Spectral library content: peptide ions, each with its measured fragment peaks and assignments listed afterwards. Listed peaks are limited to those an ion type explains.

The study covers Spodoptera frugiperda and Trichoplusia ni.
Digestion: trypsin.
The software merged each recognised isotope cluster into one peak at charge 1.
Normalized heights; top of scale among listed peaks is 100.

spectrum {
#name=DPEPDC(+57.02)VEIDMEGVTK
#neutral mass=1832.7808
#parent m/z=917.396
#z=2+
m/z	intensity	ion
129.102	28	y1-H2O
130.086	14	y1-NH3
133.043	12	C(cam) immonium
147.113	26	y1
185.092	82	a2
195.076	14	b2-H2O
199.108	11	int(PE-CO)
213.087	100	b2
227.102	23	int(PE)
247.074	22	int(DM)
248.160	43	y2
324.119	25	b3-H2O
342.129	51	b3
373.117	53	int(PDC(+57.02))
404.250	36	y4
417.179	12	int(MEGV)
472.183	15	int(PDC(+57.02)V)
533.294	16	y5
601.229	26	int(PDC(+57.02)VE)
664.333	32	y6
714.310	11	int(PDC(+57.02)VEI)
779.356	38	y7
892.444	37	y8
1003.480	10	y9-H2O
1021.485	54	y9
1120.552	23	y10
1280.590	18	y11
1395.617	20	y12
1492.665	71	y13
}
Confidence: 99%

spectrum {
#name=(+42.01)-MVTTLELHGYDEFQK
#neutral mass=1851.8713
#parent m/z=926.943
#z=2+
m/z	intensity	ion
110.072	45	H immonium
120.081	76	F immonium
129.102	57	y1-H2O
130.086	35	y1-NH3
136.076	26	Y immonium
146.063	13	a1
147.113	45	y1
173.129	16	int(VT-CO)
174.058	17	b1
183.113	18	int(VT-H2O)
187.144	9	int(TL-CO)
197.128	11	int(TL-H2O)
201.123	13	int(VT)
215.139	21	int(TL)
243.134	17	int(LE)
245.077	13	int(DE)
257.161	22	y2-H2O
258.145	43	y2-NH3
273.127	80	b2
275.170	22	y2
276.135	17	int(FQ)
344.183	9	int(TLE)
356.164	55	b3-H2O
374.175	20	b3
422.240	19	y3
457.212	100	b4-H2O
473.178	16	int(HGYD)
475.226	10	b4
551.284	22	y4
570.296	59	b5-H2O
588.308	11	b5
666.306	12	y5
717.345	13	b6
829.369	11	y6
886.393	64	y7
967.480	10	b8
1005.443	14	y8-H2O
1023.456	82	y8
1136.536	34	y9
1247.572	12	y10-H2O
1265.576	25	y10
1302.606	11	b11
1378.658	19	y11
1431.650	12	b12
1479.721	20	y12
1580.765	17	y13
}
Confidence: 99%